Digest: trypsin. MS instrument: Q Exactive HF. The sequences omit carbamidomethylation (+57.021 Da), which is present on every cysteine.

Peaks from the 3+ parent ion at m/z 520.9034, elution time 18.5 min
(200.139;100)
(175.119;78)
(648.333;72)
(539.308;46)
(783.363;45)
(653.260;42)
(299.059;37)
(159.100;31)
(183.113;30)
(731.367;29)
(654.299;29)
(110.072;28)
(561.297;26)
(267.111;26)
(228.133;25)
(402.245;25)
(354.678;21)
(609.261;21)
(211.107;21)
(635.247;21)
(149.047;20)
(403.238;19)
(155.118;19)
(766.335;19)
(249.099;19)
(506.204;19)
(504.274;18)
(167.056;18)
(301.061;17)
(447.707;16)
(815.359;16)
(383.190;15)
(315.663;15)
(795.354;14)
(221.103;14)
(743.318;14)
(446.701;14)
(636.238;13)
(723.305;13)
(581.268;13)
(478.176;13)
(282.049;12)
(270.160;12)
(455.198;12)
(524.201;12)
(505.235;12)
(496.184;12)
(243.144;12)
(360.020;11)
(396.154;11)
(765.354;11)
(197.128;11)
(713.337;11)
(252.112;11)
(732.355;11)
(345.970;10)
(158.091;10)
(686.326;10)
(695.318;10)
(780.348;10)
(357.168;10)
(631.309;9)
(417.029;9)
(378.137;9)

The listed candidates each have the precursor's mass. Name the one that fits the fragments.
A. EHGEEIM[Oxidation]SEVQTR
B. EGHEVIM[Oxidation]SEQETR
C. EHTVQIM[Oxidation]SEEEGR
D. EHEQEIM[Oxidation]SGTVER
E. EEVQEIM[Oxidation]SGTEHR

Result: D, EHEQEIM[Oxidation]SGTVER.

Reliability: confident
Interpreted peaks:
- 110.072: H immonium
- 158.091: y1-NH3
- 175.119: y1
- 249.099: b2-H2O
- 267.111: b2
- 315.663: y6-H2O²⁺
- 378.137: b3-H2O
- 396.154: b3
- 403.238: y3
- 504.274: y4
- 506.204: b4-H2O
- 524.201: b4
- 561.297: y5
- 631.309: y6-NH3
- 635.247: b5-H2O
- 636.238: b5-NH3
- 648.333: y6
- 653.260: b5
- 731.367: y7-CH4SO
- 766.335: b6
- 795.354: y7